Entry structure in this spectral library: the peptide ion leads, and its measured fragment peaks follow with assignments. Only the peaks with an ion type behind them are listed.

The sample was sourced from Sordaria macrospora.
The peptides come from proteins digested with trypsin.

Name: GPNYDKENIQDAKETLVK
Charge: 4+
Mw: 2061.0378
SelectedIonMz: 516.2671
mass;I(rel);annotation
147.110;46;y1+
155.081;32;b2+
200.140;16;int AK
212.103;12;int PN
215.139;4;int TL
226.083;3;int EN-H2O
244.092;8;int EN
244.129;5;int DK
246.181;19;y2+
250.118;23;int NY-CO
252.097;6;b3-NH3+
269.123;6;b3+
278.112;8;int NY
329.181;3;int AKE
350.712;3;y6-NH3++
357.177;3;int ENI
359.228;7;y6++
404.193;4;a4+
415.162;3;b4-NH3+
432.188;3;b4+
452.262;3;y8++
460.314;16;y4+
487.217;3;int DKEN
502.012;21;y17++++
502.258;11;y17++++ 13C
505.945;3;y13+++
507.282;7;y9-H2O++
507.779;14;y9-NH3++
536.232;3;int YDKE
544.289;8;y14+++
547.214;6;b5+
571.344;12;y5-H2O+
572.833;7;y10++
589.355;59;y5+
621.338;3;y11-NH3++
629.857;4;y11++
636.659;3;y16+++
673.309;3;b12++
694.377;20;y12++
717.449;11;y6+
728.348;4;b13-H2O++
758.411;13;y13++
788.482;100;y7+
815.932;16;y14++
885.498;3;y8-H2O+
901.375;4;b8-NH3+
903.514;31;y8+
918.392;9;b8+
1013.545;7;y9-H2O+
1031.557;14;y9+
1793.923;58;y15+
1890.935;26;y16-NH3+
1907.963;58;y16+
END
Reliability: 99%